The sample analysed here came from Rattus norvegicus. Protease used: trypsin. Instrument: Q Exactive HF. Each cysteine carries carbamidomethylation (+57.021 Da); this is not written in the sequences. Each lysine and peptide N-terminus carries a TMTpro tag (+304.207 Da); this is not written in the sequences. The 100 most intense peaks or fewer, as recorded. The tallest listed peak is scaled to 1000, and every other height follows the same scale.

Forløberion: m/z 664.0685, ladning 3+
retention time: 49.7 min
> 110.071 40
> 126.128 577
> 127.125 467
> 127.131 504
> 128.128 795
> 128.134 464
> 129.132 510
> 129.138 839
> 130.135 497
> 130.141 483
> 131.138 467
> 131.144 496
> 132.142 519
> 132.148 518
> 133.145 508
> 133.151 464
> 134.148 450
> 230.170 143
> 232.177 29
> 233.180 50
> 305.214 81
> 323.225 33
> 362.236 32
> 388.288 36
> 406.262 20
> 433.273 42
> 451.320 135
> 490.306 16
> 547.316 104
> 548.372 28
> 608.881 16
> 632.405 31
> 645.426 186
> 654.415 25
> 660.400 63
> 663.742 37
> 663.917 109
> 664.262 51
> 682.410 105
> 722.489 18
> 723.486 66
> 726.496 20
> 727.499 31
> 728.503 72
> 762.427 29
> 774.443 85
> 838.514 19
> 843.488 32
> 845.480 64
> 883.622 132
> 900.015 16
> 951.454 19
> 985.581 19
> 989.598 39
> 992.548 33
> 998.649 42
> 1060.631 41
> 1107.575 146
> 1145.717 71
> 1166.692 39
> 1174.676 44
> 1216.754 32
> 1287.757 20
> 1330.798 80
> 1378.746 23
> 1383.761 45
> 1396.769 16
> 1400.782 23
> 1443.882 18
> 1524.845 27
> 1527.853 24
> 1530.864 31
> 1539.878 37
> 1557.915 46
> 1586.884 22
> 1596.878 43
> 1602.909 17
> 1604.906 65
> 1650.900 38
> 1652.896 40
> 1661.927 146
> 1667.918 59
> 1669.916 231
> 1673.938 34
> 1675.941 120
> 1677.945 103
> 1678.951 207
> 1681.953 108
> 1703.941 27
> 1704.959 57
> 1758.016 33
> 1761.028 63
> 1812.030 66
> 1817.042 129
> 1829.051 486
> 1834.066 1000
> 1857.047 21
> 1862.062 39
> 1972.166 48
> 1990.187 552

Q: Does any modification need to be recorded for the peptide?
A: No modification to report.

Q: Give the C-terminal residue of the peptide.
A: K, lysine.

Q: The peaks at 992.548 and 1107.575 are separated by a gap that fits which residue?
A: With a residue mass of 115.027, aspartate (D) matches the gap of 115.027.

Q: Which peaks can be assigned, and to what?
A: 126.128 reporter, 127.125 reporter, 127.131 reporter, 128.128 reporter, 128.134 reporter, 129.132 reporter, 129.138 reporter, 130.135 reporter, 130.141 reporter, 131.138 reporter, 131.144 reporter, 132.142 reporter, 132.148 reporter, 133.145 reporter, 133.151 reporter, 134.148 reporter, 305.214 tag ion, 362.236 b1, 433.273 b2, 451.320 y1, 547.316 b3, 608.881 y5(2+), 632.405 a4, 660.400 b4, 774.443 b5, 845.480 b6, 883.622 y2, 992.548 b7, 998.649 y3, 1107.575 b8, 1145.717 y4, 1216.754 y5, 1330.798 y6, 1443.882 y7, 1539.878 b9, 1557.915 y8, 1990.187 precursor

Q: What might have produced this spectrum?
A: GANINAFDKK 99%

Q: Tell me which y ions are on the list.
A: y1, y2, y3, y4, y5, y6, y7 and y8.

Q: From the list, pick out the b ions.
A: b1, b2, b3, b4, b5, b6, b7, b8 and b9.

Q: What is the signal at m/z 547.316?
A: That's b3 at m/z 547.316, in other words the first 3 residues (GAN), charge 1+.